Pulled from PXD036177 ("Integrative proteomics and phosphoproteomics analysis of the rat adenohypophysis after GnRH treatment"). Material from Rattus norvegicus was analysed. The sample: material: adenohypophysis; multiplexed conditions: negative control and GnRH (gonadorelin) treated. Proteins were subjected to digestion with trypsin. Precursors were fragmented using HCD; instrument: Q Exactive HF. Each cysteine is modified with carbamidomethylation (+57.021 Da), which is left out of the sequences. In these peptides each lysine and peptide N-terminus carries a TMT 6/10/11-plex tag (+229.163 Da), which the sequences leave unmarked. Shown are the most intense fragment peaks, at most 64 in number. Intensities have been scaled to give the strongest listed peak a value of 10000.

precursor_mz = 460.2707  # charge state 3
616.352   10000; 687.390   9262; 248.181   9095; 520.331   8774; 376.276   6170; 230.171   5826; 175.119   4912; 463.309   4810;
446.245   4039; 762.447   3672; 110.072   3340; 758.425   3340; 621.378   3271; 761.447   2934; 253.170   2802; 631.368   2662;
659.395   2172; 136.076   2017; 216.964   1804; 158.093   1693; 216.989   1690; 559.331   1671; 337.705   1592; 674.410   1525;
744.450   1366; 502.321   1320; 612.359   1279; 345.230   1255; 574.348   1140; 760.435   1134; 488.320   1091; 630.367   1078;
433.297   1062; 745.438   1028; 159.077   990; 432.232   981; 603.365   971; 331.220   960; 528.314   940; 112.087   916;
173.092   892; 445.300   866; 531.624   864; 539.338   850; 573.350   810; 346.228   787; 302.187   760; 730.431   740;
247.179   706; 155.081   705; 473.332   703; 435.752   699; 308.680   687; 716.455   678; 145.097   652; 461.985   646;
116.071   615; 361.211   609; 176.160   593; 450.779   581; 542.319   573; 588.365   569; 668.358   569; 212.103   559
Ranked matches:
- TDLGAATGSK: very high, 99%
Modified residues: only the fixed ones; Theoretical neutral mass: 1377.7869 Da; Explained intensity: 54%; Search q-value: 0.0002; Order not fixed by the main ion series: none
Fragment assignments: {"145.097": "internal AT-CO", "155.081": "internal AT-H2O", "159.077": "internal TG", "173.092": "internal AT", "230.171": "tag ion", "302.187": "y4-H2O(2+)", "331.220": "b1", "337.705": "y5-H2O(2+)", "376.276": "y1", "445.300": "y2-H2O", "446.245": "b2", "463.309": "y2", "502.321": "y3-H2O", "520.331": "y3", "559.331": "b3", "603.365": "y4-H2O", "616.352": "b4", "621.378": "y4", "659.395": "a5", "674.410": "y5-H2O", "687.390": "b5", "730.431": "a6", "745.438": "y6-H2O", "758.425": "b6"}